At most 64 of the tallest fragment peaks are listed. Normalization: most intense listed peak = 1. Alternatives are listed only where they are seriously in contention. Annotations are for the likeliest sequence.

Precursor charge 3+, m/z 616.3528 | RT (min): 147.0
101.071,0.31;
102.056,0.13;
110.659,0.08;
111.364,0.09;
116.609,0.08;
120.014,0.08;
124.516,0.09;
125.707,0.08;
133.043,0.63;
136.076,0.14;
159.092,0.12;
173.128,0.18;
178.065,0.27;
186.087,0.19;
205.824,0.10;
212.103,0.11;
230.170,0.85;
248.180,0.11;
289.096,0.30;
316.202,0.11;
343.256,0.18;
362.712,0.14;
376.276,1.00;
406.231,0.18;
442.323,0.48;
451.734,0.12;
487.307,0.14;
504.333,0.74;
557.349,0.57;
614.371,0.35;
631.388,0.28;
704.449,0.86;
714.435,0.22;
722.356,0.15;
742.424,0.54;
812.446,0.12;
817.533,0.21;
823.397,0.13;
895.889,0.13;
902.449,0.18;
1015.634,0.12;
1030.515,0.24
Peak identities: 376.276 [y1 +K[TMT6plex]]; 504.333 [y2 +Q]; 704.449 [y4 +SL]; 817.533 [y5 +I]; 343.256 [b1 +[TMT6plex]-L]; 442.323 [b2 +V]; 557.349 [b3 +D]; 614.371 [b4 +G]; 742.424 [b5 +Q]; 1030.515 [b7 +C[Carbamidomethyl]Q]; 487.307 [y2-NH3]; 714.435 [a5]; 186.087 [int. GQ]; 289.096 [int. QC[Carbamidomethyl]]; 101.071 [imm Q]; 133.043 [imm C(cam)]; 230.170 [cleaved tag]
Top hit: [TMT6plex]-LVDGQC[Carbamidomethyl]QISLQK[TMT6plex] (0.99)
Molecular formula: C74[13C]8H141N19[15N]2O24S
Theoretical neutral mass: 1846.0388 Da
Bonds covered: 9 of 11
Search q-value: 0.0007

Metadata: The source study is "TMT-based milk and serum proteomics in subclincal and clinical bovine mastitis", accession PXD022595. The sample was sourced from Bos taurus. The proteins were cleaved with trypsin. Data were collected on Q Exactive.